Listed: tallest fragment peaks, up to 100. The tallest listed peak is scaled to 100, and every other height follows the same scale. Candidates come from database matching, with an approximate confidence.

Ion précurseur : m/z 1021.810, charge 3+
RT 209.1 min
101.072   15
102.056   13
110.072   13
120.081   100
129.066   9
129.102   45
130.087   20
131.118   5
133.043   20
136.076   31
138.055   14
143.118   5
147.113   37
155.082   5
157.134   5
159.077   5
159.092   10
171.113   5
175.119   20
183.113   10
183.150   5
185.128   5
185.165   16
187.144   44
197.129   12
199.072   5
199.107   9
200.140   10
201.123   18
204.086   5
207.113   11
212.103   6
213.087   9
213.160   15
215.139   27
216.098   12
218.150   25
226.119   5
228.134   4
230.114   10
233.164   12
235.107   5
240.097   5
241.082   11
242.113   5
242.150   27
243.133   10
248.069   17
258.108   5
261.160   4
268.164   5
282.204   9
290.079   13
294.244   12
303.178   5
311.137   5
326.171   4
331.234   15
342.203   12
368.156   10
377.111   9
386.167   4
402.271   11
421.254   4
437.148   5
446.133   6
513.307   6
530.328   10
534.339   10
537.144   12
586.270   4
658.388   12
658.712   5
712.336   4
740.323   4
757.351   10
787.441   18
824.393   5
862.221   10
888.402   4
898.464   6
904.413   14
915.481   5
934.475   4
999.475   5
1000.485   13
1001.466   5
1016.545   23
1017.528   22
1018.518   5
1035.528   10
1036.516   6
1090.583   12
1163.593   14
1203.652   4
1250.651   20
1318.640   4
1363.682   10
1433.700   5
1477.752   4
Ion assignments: y1 at 147.113 | y2 at 218.150 | y3 at 331.234 | y4 at 402.271 | y5 at 530.328 | y6 at 658.388 | y7 at 787.441 | y8 at 915.481 | y9 at 1016.545 | y10 at 1163.593 | y11 at 1250.651 | b2 at 215.139 | b8 at 757.351 | b9 at 904.413 | y1-H2O at 129.102 | y1-NH3 at 130.087 | y2-H2O at 200.140 | y2-NH3 at 201.123 | y5-NH3 at 513.307 | y8-NH3 at 898.464 | b2-H2O at 197.129 | b3-H2O at 326.171 | b8-NH3 at 740.323 | b10-H2O at 999.475 | b10-NH3 at 1000.485 | a2 at 187.144 | int. AG at 129.066 | int. AL-CO at 157.134 | int. AL at 185.128 | int. SF-CO at 207.113 | int. TQ-H2O at 212.103 | int. TQ at 230.114 | int. FI-CO at 233.164 | int. SF at 235.107 | int. QE-H2O at 240.097 | int. LE at 243.133 | int. C(+57.02)S at 248.069 | int. QE at 258.108 | int. FI at 261.160 | int. C(+57.02)E at 290.079 | int. QEQ-H2O at 368.156 | int. SC(+57.02)E at 377.111 | int. QEQ at 386.167 | int. C(+57.02)EF at 437.148 | int. C(+57.02)SC(+57.02)E at 537.144 | immonium Q at 101.072 | immonium E at 102.056 | immonium F at 120.081 | immonium C(cam) at 133.043
Leading candidate: TLEAGGNNFIC(+57.02)SC(+57.02)EFLSFTQEQQALAK (99%)
Mods: carbamidomethylation on C11 and carbamidomethylation on C13; Formula: C132H203N35O45S2; Calculated mass: 3062.4114 Da; Intensity explained: 62%; Bond coverage: 14 of 26; Precursor neutral mass: 3062.408 Da; Order not fixed by the main ion series: T1-L2, E3-N8, I10-L16

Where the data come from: Source organism: Homo sapiens. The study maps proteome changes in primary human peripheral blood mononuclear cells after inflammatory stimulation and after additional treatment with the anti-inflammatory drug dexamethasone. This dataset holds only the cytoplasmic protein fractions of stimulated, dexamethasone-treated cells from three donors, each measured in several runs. Experimental condition: material: peripheral blood mononuclear cells; treatment: inflammatory stimulation plus dexamethasone; extract: cytoplasmic proteins. The proteins underwent trypsin digestion. How were the ions fragmented? By HCD.